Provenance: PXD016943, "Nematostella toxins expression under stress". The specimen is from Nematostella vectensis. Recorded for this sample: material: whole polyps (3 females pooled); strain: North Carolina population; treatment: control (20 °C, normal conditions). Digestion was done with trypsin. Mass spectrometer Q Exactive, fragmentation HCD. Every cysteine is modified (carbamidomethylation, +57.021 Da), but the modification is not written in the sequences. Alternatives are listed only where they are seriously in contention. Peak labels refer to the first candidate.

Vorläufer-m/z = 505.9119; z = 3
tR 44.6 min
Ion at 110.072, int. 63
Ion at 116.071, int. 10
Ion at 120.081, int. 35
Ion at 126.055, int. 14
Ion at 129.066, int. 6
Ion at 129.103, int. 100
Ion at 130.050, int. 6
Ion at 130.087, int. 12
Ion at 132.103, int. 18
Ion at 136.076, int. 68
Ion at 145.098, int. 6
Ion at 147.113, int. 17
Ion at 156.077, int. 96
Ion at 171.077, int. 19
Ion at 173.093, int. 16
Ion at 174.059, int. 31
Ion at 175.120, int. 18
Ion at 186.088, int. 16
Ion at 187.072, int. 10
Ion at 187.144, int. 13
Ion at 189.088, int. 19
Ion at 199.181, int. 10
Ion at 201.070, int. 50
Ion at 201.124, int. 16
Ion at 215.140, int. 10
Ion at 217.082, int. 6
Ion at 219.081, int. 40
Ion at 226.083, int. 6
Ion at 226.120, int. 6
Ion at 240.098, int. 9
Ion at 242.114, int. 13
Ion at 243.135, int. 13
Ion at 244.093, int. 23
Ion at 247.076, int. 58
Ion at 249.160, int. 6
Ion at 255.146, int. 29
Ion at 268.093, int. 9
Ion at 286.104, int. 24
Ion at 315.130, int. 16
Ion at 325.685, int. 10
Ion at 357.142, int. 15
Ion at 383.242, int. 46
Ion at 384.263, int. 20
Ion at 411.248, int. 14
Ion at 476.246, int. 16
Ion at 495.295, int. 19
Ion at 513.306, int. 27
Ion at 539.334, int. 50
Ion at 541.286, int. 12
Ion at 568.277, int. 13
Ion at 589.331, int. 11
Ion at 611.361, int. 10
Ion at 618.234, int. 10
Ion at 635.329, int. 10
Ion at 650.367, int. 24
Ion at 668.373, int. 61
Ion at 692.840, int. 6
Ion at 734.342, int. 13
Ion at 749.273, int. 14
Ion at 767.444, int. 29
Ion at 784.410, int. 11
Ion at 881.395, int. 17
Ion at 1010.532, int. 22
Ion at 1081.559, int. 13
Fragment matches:
| m/z | ion |
|---|---|
| 156.077 | y(1) +H |
| 255.146 | y(2) +V |
| 383.242 | y(3) +K |
| 539.334 | y(5) +GV |
| 668.373 | y(6) +E |
| 767.444 | y(7) +V |
| 1010.532 | y(9) +NE |
| 1081.559 | y(10) +A |
| 541.286 | y(10)²⁺ |
| 635.329 | y(12)²⁺ +ST |
| 692.840 | y(13)²⁺ +D |
| 247.076 | b(2) +MD |
| 749.273 | b(7) |
| 650.367 | y(6)-H2O |
| 325.685 | y(6)-H2O²⁺ |
| 219.081 | a(2) |
| 145.098 | int(TA-CO) |
| 171.077 | int(ST-H2O) |
| 173.093 | int(TA) |
| 186.088 | int(AN) |
| 187.072 | int(EG) |
| 189.088 | int(ST) |
| 226.083 | int(NE-H2O) |
| 244.093 | int(NE) |
| 315.130 | int(ANE) |
| 384.263 | int(GVKV) |
| 110.072 | immonium H |
Likeliest peptide: MDSTANEVEGVKVH
Assignment confidence: confident, 99%
PTMs: none
Chemical formula: C62H102N18O24S
Monoisotopic mass: 1514.7035 Da
Bonds covered: 10 of 13
Observed mass: 1514.714 Da
Stretches of unproven order: S3-T4, N6-E7, G10-V11